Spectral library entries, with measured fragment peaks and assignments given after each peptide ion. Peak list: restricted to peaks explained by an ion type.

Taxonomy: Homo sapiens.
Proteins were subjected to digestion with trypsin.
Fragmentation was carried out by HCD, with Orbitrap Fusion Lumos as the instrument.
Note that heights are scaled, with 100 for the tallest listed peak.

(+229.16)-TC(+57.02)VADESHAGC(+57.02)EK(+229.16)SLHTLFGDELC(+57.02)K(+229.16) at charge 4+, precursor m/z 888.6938
110.071		88 (immonium H),
120.080		7 (immonium F),
230.170		100 (intact tag),
331.217		13 (b1),
376.275		50 (y1),
491.253		18 (b2),
536.305		69 (y2),
556.251		15 (b8-H2O++),
565.263		33 (b8++),
590.317		22 (b3),
600.785		12 (b9++),
649.391		47 (y3),
661.360		13 (b4),
776.381		78 (b5),
778.429		48 (y4),
905.425		42 (b6),
964.491		86 (y21+++),
974.444		20 (b7-H2O),
992.454		57 (b7),
1176.599		14 (y16++)
Match confidence: high, 99%

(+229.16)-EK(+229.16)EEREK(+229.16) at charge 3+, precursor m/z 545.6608
230.170		40 (intact tag),
331.214		13 (y3++),
376.276		19 (y1),
395.735		49 (y4++),
426.259		12 (y6+++),
487.781		4 (b4++),
505.317		7 (y2),
539.656		13 (precursor-H2O+++),
539.986		100 (precursor-NH3+++),
565.833		6 (b5++),
616.350		4 (internal K(+229.16)EE),
630.361		5 (b6++),
638.884		8 (y6++),
817.519		6 (a3),
845.511		18 (b3),
974.551		5 (b4)
Match confidence: fairly high, 95%

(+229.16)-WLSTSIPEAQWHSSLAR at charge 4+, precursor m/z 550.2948
110.071		24 (immonium H),
159.091		11 (immonium W),
175.119		26 (y1),
199.107		32 (internal PE-CO),
227.102		33 (internal PE),
230.170		33 (intact tag),
298.140		25 (internal PEA),
335.685		8 (y6++),
416.251		27 (b1),
426.198		15 (internal PEAQ),
427.883		30 (y11+++),
428.725		9 (y7++),
446.272		16 (y4),
483.751		8 (y8-H2O++),
484.243		11 (y8-NH3++),
528.273		27 (y9++),
529.333		55 (b2),
533.304		58 (y5),
583.791		12 (y10-H2O++),
584.286		15 (y10-NH3++),
592.795		19 (y10++),
598.356		15 (b3-H2O),
612.274		7 (internal PEAQW),
616.366		31 (b3),
641.321		100 (y11++),
670.364		80 (y6),
689.418		11 (a4),
699.402		32 (b4-H2O),
717.413		30 (b4),
776.450		14 (a5),
786.435		87 (b5-H2O),
804.445		89 (b5),
856.442		67 (y7),
899.520		10 (b6-H2O),
984.503		21 (y8),
1055.537		35 (y9),
1184.577		16 (y10)
Match confidence: high, 99%